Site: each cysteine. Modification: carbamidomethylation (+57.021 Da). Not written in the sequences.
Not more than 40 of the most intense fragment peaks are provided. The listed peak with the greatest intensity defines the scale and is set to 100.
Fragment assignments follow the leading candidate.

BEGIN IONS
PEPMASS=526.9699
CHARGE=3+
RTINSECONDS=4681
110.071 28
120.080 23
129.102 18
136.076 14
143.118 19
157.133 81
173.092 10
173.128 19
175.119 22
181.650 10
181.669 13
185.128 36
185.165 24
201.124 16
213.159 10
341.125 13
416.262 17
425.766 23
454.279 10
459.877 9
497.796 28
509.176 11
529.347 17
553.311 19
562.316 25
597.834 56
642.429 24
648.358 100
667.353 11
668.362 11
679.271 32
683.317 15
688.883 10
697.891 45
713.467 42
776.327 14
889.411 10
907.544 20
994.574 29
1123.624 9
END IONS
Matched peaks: 110.071 (imm H) | 157.133 (a2) | 173.092 (internal TA) | 173.128 (internal VT-CO) | 175.119 (y1) | 185.128 (b2) | 185.165 (internal LV-CO) | 201.124 (internal VT) | 213.159 (internal LV) | 416.262 (y4) | 425.766 (y8^2) | 454.279 (y9^2) | 497.796 (y10^2) | 529.347 (y5) | 553.311 (y11-H2O^2) | 562.316 (y11^2) | 597.834 (y12^2) | 642.429 (y6) | 648.358 (y13^2) | 688.883 (y14-H2O^2) | 697.891 (y14^2) | 713.467 (y7) | 907.544 (y9) | 994.574 (y10) | 1123.624 (y11)
Best hit: ALVTAESGHALLLGAR 99%
Mods: none | Theoretical neutral mass: 1577.8889 Da | Bonds covered: 12 of 15 | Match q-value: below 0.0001 | Protein: Tyrosine recombinase XerC (xerC, P9WF35) | Measured neutral mass: 1577.888 Da

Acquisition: This sample is of Mycobacterium tuberculosis H37Rv origin. The digesting enzyme was trypsin. Data were collected on Orbitrap Eclipse.